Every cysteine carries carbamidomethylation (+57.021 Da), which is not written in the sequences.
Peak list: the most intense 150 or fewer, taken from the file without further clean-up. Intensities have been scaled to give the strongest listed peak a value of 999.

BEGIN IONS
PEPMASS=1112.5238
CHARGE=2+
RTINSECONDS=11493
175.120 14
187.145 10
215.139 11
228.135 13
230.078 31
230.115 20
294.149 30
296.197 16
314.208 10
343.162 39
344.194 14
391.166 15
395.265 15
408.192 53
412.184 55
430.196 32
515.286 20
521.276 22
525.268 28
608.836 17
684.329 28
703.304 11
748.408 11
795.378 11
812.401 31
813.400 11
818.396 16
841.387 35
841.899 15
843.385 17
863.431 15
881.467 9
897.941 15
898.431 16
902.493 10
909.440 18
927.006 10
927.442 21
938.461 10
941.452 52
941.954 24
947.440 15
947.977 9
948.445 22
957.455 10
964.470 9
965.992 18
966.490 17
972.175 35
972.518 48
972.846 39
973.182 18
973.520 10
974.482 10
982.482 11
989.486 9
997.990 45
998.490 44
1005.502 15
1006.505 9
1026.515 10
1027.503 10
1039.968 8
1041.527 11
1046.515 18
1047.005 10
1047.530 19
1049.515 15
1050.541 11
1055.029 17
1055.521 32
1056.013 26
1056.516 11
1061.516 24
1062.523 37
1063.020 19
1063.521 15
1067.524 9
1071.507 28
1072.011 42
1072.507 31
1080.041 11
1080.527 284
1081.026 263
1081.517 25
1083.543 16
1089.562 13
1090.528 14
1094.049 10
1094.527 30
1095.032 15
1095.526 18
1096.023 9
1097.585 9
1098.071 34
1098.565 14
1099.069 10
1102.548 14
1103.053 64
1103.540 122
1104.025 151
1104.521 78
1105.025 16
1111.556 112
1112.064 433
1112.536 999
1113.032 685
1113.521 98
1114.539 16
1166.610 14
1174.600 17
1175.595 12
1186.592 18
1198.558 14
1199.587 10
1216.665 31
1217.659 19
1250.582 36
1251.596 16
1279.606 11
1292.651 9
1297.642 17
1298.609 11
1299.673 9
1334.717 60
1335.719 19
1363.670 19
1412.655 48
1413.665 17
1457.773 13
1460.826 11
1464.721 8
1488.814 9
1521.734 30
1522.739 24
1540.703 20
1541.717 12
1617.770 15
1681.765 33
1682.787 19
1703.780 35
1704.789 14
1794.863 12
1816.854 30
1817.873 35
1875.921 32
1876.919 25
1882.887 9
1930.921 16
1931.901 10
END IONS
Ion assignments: 187.145 = TL-CO internal; 215.139 = TL internal; 228.135 = LN internal; 230.078 = b2; 294.149 = y2; 296.197 = LSI-H2O internal; 314.208 = LSI internal; 343.162 = b3; 344.194 = y3-CH4SO; 391.166 = y3-NH3; 408.192 = y3; 412.184 = b4-H2O; 430.196 = b4; 521.276 = y4; 525.268 = b5-H2O; 684.329 = y5; 703.304 = b6; 795.378 = y6-NH3; 812.401 = y6; 813.400 = y6 isotope; 841.387 = y14²⁺; 843.385 = b15-H2O²⁺; 863.431 = y7-CH4SO; 897.941 = y15²⁺; 927.442 = y7; 941.452 = y16²⁺; 941.954 = y16²⁺ isotope; 957.455 = b17-NH3²⁺; 965.992 = y17-CH4SO²⁺; 966.490 = y17-CH4SO²⁺ isotope; 974.482 = b9; 989.486 = y17-NH3²⁺; 997.990 = y17²⁺; 998.490 = y17²⁺ isotope; 1026.515 = y8; 1046.515 = y18-H2O²⁺; 1055.521 = y18²⁺; 1080.527 = p-CH4SO²⁺; 1081.026 = p-CH4SO²⁺ isotope; 1103.540 = p-H2O²⁺; 1104.025 = p-NH3²⁺; 1104.521 = p-NH3²⁺ isotope; 1105.025 = p-NH3²⁺ 2nd isotope; 1186.592 = y10-CH4SO; 1198.558 = b11; 1250.582 = y10; 1251.596 = y10 isotope; 1279.606 = b12-H2O; 1297.642 = b12; 1299.673 = y11-CH4SO; 1363.670 = y11; 1412.655 = b13; 1413.665 = b13 isotope; 1464.721 = y12; 1521.734 = y13; 1522.739 = y13 isotope; 1540.703 = b14; 1541.717 = b14 isotope; 1617.770 = y14-CH4SO; 1681.765 = y14; 1703.780 = b15; 1704.789 = b15 isotope; 1794.863 = y15; 1816.854 = b16; 1817.873 = b16 isotope; 1930.921 = b17
Likeliest peptide: NDLSICGTLHSVDQYLNM[+15.9949]K
ID confidence: very strong
Modifications: oxidation on M18
Theoretical neutral mass: 2223.0300 Da
Share of listed intensity explained: 38%
Cleavages seen: 16 of 18
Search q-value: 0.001
Source protein: U6 snRNA-associated Sm-like protein LSm2 (gut-2, P92022)
Location: 21-39
Organism: Caenorhabditis elegans
Observed mass: 2223.033 Da
Order taken from the database: H10-S11, M18-K19

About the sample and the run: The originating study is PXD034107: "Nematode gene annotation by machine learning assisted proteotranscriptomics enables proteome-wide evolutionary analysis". The sample is from Caenorhabditis elegans. Proteins were cut into peptides with trypsin. Note that the data were acquired on Q Exactive with HCD fragmentation.